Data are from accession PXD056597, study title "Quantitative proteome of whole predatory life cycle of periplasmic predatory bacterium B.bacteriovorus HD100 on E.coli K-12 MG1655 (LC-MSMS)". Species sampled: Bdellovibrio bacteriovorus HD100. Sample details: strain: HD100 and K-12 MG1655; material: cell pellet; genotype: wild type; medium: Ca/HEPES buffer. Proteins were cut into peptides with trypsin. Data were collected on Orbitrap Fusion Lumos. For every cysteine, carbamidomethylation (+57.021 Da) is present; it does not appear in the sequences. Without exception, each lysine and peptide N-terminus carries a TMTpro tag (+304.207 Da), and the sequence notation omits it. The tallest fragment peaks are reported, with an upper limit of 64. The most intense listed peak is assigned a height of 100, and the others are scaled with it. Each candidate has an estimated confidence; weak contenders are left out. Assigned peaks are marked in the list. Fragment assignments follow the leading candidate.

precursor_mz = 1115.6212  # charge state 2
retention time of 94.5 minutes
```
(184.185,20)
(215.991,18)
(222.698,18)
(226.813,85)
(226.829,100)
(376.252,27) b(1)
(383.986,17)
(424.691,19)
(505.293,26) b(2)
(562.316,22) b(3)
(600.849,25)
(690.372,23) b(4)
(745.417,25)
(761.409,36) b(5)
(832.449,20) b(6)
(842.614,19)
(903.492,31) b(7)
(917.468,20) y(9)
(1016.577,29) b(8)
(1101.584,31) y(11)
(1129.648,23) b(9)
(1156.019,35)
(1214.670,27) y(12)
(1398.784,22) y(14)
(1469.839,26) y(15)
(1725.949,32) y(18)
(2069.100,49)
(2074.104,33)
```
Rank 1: AEGQAAAILAIAEASAEALR
Posterior probability: 99%
Also possible: none
Molecular formula: C90[13C]7H165N25[15N]2O32
Precursor error: -0.5 ppm
Cleavages seen: 10 of 19
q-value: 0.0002
Observed mass: 2229.228 Da
Residues whose order the peaks leave open: A10-I11, A12-R20